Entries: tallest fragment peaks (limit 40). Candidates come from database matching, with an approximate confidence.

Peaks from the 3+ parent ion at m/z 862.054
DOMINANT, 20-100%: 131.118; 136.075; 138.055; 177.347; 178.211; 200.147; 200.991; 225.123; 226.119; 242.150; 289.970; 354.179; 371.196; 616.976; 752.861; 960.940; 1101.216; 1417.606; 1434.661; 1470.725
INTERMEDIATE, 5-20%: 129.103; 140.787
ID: LQEMYEDIQNDTEEREVNSNK
Assignment confidence: low, 60%
Peaks accounted for: y1-H2O (129.103), Y immonium (136.075), b2-NH3 (225.123), b2 (242.150), b3 (371.196), y12-NH3 (1417.606), y12 (1434.661)

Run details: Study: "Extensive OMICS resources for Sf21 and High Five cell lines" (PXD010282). The study covers Spodoptera frugiperda and Trichoplusia ni. Sample conditions: strain: High Five; material: cells; extract: tryptic peptides, high pH reversed-phase prefractionated; method: MaxQuant Andromeda peak list, HCD FTMS. Digestion: trypsin. Charge deconvolution was applied to those fragments whose charge was readable.